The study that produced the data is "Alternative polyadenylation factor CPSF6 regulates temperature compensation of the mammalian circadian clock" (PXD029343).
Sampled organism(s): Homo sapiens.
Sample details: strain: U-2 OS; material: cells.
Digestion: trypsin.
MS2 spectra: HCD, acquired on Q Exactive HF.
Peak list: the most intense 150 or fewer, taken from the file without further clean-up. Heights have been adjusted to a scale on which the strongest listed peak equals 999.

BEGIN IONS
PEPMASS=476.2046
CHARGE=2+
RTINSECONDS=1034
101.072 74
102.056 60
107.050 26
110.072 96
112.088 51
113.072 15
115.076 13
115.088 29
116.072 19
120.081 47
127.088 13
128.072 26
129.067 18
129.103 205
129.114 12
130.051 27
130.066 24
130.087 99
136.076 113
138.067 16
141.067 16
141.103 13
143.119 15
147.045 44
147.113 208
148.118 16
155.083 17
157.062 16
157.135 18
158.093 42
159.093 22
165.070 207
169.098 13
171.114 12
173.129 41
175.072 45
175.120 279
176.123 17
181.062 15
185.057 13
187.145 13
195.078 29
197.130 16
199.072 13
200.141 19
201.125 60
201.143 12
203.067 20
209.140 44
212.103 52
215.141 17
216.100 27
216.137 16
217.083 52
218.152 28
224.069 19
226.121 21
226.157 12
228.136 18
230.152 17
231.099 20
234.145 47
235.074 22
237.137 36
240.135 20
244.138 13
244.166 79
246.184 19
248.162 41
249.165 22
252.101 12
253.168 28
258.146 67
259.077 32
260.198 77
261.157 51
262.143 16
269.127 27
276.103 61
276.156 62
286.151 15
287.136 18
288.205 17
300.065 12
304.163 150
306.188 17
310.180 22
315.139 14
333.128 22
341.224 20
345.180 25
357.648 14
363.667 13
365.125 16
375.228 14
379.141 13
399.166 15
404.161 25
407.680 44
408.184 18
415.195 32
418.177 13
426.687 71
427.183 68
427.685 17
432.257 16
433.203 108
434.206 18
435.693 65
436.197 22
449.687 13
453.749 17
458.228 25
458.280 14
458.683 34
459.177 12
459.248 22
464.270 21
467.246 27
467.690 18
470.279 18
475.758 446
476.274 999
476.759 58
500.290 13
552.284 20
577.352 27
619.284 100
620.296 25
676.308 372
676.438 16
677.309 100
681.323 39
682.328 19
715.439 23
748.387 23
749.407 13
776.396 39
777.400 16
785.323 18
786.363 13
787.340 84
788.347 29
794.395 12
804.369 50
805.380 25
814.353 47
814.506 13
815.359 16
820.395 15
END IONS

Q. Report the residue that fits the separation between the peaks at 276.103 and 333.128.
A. The peaks are 57.025 apart, matching glycine (G) with residue mass 57.021.

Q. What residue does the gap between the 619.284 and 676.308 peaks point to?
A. That is a gap of 57.024, so it matches glycine (G) (residue mass 57.021).

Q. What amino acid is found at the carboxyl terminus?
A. It is arginine (R).

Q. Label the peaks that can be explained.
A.
175.120	y1 +R
304.163	y2 +E
433.203	y3 +E
619.284	y4 +W
676.308	y5 +G
804.369	y6 +Q
276.103	b2 +M(+15.99)Q
333.128	b3 +G
158.093	y1-NH3
286.151	y2-H2O
287.136	y2-NH3
415.195	y3-H2O
786.363	y6-H2O
787.340	y6-NH3
212.103	b2-CH4SO
259.077	b2-NH3
269.127	b3-CH4SO
467.690	parent-NH3++
101.072	Imm-Q
102.056	Imm-E
112.088	Imm-R-NH3
129.114	Imm-R
159.093	Imm-W
176.123	y1 M+1
434.206	y3 M+1
677.309	y5 M+1
788.347	y6-NH3 M+1

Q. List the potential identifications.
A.
1. M(+15.99)QGWEER (99%)
Probable second peptide in the scan: HVVQIVEK/2 at m/z 476.29, with y1 147.113, b2 237.137, y2 276.156, y3 375.228, b5 577.352, y6 715.439, y7 814.506